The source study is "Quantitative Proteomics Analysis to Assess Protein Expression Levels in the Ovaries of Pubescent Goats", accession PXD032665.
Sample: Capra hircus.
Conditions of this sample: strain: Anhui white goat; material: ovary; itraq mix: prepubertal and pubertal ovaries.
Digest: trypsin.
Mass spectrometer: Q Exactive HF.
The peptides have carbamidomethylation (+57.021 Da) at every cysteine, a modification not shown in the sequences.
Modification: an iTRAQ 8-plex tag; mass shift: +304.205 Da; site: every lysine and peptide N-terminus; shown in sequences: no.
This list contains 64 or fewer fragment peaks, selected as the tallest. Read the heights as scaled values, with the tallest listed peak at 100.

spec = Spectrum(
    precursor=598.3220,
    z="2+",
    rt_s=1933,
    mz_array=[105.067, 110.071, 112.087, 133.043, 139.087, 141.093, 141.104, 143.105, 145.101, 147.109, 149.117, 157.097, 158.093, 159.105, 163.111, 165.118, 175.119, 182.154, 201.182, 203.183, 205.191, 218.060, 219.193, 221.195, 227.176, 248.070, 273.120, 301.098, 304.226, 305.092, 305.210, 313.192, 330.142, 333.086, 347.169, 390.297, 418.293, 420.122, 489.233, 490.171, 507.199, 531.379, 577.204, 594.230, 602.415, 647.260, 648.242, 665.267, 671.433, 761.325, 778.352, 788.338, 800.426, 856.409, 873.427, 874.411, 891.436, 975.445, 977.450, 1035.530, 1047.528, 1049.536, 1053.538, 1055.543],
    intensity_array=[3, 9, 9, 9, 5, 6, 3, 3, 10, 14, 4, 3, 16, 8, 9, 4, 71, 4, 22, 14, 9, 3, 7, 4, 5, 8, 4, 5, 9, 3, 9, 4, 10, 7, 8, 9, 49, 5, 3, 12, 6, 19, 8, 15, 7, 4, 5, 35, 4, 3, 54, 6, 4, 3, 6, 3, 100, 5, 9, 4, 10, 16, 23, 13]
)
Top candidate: LLASCGDR
Confidence: near certain, 99%
PTMs: only the fixed ones
Formula: C42[13C]7H86N15[15N]O16S
Calculated mass: 1194.6334 Da
Precursor mass error: -3.3 ppm
Matched intensity: 51%
Backbone bonds with an ion: 6 of 7
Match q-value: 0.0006
Residues the ladder does not order: G6-D7
Peak annotations: 175.119 y1 | 778.352 y7 | 418.293 b1 | 665.267 y6 | 531.379 b2 | 158.093 y1-NH3 | 594.230 y5 | 490.171 y4-NH3 | 330.142 y3-NH3 | 112.087 imm R-NH3 | 305.210 tag ion | 390.297 a1 | 133.043 imm C(cam) | 577.204 y5-NH3 | 248.070 internal-SC | 347.169 y3 | 333.086 internal-CGD | 602.415 b3 | 507.199 y4 | 648.242 y6-NH3 | 420.122 internal-SCGD | 273.120 y2-NH3 | 647.260 y6-H2O | 671.433 b4-H2O | 218.060 internal-CG | 761.325 y7-NH3 | 305.092 internal-SCG